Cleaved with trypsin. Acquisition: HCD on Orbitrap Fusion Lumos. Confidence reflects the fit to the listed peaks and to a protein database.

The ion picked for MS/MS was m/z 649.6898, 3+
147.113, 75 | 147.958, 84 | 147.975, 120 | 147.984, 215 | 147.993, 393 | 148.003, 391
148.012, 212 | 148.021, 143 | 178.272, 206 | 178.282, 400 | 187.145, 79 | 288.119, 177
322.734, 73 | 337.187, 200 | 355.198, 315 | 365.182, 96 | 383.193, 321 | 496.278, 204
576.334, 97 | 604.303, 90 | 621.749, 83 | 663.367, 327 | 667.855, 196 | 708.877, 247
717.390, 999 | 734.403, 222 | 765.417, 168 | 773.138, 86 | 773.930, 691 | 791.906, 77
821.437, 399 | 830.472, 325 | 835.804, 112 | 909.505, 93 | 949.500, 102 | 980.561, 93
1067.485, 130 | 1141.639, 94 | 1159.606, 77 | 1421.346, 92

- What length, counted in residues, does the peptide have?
  The peptide is 18 residues long.

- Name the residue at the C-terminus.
  K, lysine.

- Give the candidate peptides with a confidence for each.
  EGTLIVRQTQSASSTLQK
How sure: 99%

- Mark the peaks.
  y1+: 147.11
y5+: 576.33
y6+: 663.37
y7+: 734.40
y8+: 821.44
y9+: 949.50
y12++: 667.86
y13++: 717.39
y14++: 773.93
y15++: 830.47
y17++: 909.51
b3+: 288.12
y13-NH3++: 708.88
y14-NH3++: 765.42
b4-H2O+: 383.19
b5-H2O+: 496.28
b9-H2O+: 980.56